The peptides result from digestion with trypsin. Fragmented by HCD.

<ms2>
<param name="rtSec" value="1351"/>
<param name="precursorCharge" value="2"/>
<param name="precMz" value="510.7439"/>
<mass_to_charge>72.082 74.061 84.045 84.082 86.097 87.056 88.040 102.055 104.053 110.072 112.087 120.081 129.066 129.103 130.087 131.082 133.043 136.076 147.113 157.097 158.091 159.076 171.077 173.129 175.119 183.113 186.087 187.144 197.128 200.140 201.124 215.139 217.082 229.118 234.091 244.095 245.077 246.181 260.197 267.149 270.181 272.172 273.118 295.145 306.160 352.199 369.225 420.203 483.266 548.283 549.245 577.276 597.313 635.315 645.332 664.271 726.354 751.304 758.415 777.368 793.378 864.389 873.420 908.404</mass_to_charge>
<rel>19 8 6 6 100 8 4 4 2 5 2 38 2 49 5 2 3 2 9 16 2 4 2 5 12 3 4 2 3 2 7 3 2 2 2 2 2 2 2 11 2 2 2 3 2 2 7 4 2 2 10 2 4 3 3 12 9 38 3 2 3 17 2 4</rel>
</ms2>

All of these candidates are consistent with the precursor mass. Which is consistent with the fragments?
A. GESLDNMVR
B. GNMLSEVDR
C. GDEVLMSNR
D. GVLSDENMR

Option D.

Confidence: 0.99
Marked peaks:
175.12: y1
306.16: y2
420.20: y3
549.25: y4
664.27: y5
751.30: y6
864.39: y7
157.10: b2
270.18: b3
158.09: y1-NH3
129.10: a2
173.13: internal-LS-CO
183.11: internal-LS-H2O
201.12: internal-LS
217.08: internal-DE-CO
244.10: internal-EN
245.08: internal-DE
72.08: imm(V)
84.05: imm(E-H2O)
86.10: imm(L/I)
87.06: imm(N)
88.04: imm(D)
102.06: imm(E)
104.05: imm(M)
112.09: imm(R-NH3)